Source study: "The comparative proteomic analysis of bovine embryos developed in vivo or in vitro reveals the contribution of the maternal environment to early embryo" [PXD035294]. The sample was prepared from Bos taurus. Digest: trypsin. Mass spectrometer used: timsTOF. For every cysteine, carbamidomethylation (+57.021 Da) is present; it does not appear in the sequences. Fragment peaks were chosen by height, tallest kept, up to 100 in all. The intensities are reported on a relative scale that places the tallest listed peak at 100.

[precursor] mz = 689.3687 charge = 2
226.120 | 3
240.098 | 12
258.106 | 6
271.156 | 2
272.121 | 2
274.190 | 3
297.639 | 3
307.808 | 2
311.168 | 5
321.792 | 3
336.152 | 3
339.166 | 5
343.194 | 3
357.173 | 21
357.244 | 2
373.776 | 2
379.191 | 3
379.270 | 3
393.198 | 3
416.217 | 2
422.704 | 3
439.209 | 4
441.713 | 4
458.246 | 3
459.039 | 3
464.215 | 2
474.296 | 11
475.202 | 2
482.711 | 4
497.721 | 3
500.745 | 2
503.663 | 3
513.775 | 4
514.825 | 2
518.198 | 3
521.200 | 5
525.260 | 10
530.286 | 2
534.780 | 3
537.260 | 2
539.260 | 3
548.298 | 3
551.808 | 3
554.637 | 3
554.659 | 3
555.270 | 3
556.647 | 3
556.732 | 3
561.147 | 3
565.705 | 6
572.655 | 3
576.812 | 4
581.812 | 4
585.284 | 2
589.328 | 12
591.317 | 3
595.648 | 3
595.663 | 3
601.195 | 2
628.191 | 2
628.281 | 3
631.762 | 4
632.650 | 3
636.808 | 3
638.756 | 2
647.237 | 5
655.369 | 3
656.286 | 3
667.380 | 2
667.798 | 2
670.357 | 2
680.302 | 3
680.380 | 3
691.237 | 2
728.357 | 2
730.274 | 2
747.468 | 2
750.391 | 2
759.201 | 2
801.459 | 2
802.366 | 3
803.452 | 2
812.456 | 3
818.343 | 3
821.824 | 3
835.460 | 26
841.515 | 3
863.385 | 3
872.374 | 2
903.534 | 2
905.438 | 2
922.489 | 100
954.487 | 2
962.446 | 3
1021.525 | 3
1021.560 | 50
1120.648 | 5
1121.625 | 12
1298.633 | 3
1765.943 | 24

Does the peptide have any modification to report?
None.

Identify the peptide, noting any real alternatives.
EQVVSFVDSLVR - very strong

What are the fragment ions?
274.190 [y2+], 474.296 [y4+], 589.328 [y5+], 835.460 [y7+], 922.489 [y8+], 1021.560 [y9+], 258.106 [b2+], 357.173 [b3+], 551.808 [y10-H2O++], 240.098 [b2-H2O+], 339.166 [b3-H2O+], 439.209 [b4-NH3+], 525.260 [b5-H2O+]

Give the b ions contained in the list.
b2 and b3.